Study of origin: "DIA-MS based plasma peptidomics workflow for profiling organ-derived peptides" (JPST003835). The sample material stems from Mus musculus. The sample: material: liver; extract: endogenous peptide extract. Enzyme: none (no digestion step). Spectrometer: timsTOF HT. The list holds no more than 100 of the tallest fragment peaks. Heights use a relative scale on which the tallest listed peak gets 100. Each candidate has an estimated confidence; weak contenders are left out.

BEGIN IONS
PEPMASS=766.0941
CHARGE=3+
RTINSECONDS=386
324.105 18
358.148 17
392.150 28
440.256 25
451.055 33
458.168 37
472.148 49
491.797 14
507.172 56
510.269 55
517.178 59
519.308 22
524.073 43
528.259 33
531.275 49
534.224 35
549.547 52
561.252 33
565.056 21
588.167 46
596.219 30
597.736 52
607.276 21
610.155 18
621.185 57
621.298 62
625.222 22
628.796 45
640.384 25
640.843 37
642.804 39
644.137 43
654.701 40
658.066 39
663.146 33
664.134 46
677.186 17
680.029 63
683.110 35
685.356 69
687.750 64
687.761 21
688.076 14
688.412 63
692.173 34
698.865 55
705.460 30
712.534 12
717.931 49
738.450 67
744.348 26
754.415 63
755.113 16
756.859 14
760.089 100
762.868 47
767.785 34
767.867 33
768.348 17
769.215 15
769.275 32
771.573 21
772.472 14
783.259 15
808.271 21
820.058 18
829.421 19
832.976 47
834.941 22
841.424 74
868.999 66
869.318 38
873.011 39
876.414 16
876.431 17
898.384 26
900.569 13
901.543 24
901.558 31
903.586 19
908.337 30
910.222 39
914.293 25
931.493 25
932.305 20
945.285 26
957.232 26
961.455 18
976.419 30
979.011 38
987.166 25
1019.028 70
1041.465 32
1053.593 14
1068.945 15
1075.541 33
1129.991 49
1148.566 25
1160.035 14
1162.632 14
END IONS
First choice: ESEKSAKEKELHPKTQSVLK (prob. 90%)
Modifications: none | Molecular formula: C99H170N28O34 | Monoisotopic mass: 2295.2434 Da | Species: Mus musculus
Explained peaks: 900.569 y8; 519.308 y9++ +H; 640.384 y11++ +EL; 832.976 y14++ +KEK; 561.252 b5; 698.865 b12++; 1019.028 b18++; 760.089 precursor-H2O+++